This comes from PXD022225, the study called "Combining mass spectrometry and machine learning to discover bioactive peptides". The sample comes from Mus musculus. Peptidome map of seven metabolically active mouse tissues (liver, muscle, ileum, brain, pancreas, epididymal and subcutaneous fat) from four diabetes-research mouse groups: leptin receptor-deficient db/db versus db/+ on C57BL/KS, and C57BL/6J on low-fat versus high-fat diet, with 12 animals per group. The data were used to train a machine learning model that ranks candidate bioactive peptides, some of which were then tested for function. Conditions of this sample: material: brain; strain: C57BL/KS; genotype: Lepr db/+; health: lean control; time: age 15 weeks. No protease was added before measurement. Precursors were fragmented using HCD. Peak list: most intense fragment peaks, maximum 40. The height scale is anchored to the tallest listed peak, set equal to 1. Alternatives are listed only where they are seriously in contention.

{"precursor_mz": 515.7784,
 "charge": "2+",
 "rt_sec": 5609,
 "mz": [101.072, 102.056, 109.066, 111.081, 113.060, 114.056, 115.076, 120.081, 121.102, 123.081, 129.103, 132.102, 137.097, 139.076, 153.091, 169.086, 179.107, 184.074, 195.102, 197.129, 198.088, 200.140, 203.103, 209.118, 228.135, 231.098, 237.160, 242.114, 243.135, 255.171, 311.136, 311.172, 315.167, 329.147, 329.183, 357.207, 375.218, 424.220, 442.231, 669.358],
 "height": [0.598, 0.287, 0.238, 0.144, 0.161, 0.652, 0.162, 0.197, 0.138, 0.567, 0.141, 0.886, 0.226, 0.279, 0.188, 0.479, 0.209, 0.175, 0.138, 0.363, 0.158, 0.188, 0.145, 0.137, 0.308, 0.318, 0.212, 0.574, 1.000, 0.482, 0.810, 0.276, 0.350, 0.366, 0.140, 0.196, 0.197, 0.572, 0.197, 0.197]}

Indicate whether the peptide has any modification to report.
Yes. To report: acetylation on the N-terminus.

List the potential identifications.
(ac)-AQSINITEL (99%)

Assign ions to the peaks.
101.07 is immonium Q, 102.06 is immonium E, 114.06 is b1, 132.10 is y1, 200.14 is int IN-CO, 203.10 is int TE-CO, 228.14 is int IN, 231.10 is int TE, 242.11 is b2, 243.14 is y2-H2O, 311.14 is b3-H2O, 311.17 is int QSI-H2O, 315.17 is int SIN, 329.15 is b3, 329.18 is int QSI, 424.22 is b4-H2O, 442.23 is b4, 669.36 is b6